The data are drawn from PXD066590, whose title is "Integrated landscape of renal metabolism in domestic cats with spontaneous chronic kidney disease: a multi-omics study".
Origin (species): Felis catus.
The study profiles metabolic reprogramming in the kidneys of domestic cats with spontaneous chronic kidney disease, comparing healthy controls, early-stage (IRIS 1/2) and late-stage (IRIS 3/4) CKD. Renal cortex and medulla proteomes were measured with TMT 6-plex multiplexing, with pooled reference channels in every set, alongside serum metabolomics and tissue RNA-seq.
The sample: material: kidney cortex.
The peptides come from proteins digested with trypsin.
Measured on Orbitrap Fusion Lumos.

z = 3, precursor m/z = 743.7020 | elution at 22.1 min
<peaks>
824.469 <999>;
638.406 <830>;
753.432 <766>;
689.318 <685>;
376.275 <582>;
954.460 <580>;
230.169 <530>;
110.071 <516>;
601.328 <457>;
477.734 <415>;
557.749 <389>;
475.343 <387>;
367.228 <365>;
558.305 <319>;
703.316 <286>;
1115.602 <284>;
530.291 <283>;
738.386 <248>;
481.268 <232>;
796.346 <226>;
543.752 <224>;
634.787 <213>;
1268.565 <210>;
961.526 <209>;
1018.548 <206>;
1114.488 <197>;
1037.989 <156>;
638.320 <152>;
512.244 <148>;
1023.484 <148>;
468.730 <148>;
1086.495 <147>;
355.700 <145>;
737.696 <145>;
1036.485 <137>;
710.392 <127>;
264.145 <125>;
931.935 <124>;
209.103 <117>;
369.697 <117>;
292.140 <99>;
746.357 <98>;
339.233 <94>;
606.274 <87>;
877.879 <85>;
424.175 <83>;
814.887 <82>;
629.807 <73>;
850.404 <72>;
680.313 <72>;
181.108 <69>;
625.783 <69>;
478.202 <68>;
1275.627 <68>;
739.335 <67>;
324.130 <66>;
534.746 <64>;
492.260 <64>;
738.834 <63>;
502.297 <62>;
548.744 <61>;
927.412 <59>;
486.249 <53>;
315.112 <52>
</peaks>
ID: [TMT6plex]-HYAHTDC[Carbamidomethyl]PGHADYVK[TMT6plex] [99%]
Modified residues: a TMT 6/10/11-plex tag on the N-terminus, carbamidomethylation on C7 and a TMT 6/10/11-plex tag on K15
Molecular formula: C93[13C]8H147N25[15N]2O28S
Error: +0.1 ppm
Explained intensity: 85%
Cleavages seen: 13 of 14
Measured neutral mass: 2228.084 Da
Residues whose order the peaks leave open: T5-D6
Marked peaks: y5 = 824.47; y3 = 638.41; y4 = 753.43; y1 = 376.28; b6 = 954.46; cleaved tag = 230.17; imm(H) = 110.07; b3 = 601.33; b6++ = 477.73; b7++ = 557.75; y2 = 475.34; b1 = 367.23; y8++ = 558.31; b10++ = 703.32; y8 = 1115.60; b2 = 530.29; b4 = 738.39; y6++ = 481.27; b12++ = 796.35; b9++ = 634.79; b9 = 1268.57; y6 = 961.53; y7 = 1018.55; b7 = 1114.49; y9++ = 638.32; b6-H2O++ = 468.73; a7 = 1086.50; prec-H2O+++ = 737.70; a4 = 710.39; y14++ = 931.94; internal AH = 209.10; b4++ = 369.70; internal PGH = 292.14; y11++ = 746.36; a1 = 339.23; b8++ = 606.27; b13++ = 877.88; y12++ = 814.89; y9-NH3++ = 629.81; y13++ = 850.40; internal AH-CO = 181.11; b9-H2O++ = 625.78; internal PGHAD = 478.20; y9 = 1275.63; b11++ iso1 = 739.34; internal HAD = 324.13; b11++ = 738.83; a2 = 502.30; b7-H2O++ = 548.74; b14++ = 927.41; internal C[Carbamidomethyl]PG = 315.11